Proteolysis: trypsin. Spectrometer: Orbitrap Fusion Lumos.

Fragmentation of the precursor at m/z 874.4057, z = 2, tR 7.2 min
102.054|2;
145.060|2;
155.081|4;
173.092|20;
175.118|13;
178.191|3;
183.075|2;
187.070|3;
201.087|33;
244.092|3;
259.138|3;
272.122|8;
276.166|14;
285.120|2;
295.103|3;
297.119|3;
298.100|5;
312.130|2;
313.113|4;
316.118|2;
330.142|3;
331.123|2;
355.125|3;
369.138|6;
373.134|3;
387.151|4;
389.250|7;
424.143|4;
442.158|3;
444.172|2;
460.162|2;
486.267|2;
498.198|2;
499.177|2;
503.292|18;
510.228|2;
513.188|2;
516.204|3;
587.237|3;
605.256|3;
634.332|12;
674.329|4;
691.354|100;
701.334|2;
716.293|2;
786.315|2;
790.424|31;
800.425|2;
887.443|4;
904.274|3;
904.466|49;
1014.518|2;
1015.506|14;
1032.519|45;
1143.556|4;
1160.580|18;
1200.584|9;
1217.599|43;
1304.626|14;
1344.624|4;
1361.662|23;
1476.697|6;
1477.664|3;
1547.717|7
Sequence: AEADGSGQQNVGMNLTR
Match confidence: 0.99
PTMs: none; Chemical formula: C68H114N24O28S; Intensity explained: 88%; Measured neutral mass: 1746.797 Da
Peak annotations:
m/z 175.118: y1
m/z 276.166: y2
m/z 389.250: y3
m/z 503.292: y4
m/z 634.332: y5
m/z 691.354: y6
m/z 790.424: y7
m/z 904.466: y8
m/z 1032.519: y9
m/z 1160.580: y10
m/z 1217.599: y11
m/z 1304.626: y12
m/z 1361.662: y13
m/z 1476.697: y14
m/z 1547.717: y15
m/z 201.087: b2
m/z 272.122: b3
m/z 387.151: b4
m/z 444.172: b5
m/z 259.138: y2-17
m/z 486.267: y4-17
m/z 674.329: y6-17
m/z 887.443: y8-17
m/z 1014.518: y9-18
m/z 1015.506: y9-17
m/z 1143.556: y10-17
m/z 1200.584: y11-17
m/z 1344.624: y13-17
m/z 183.075: b2-18
m/z 369.138: b4-18
m/z 513.188: b6-18
m/z 173.092: a2
m/z 145.060: internal GS
m/z 187.070: internal AD
m/z 244.092: internal ADG
m/z 330.142: internal GSGQ
m/z 331.123: internal ADGS
m/z 373.134: internal EADG
m/z 102.054: E immonium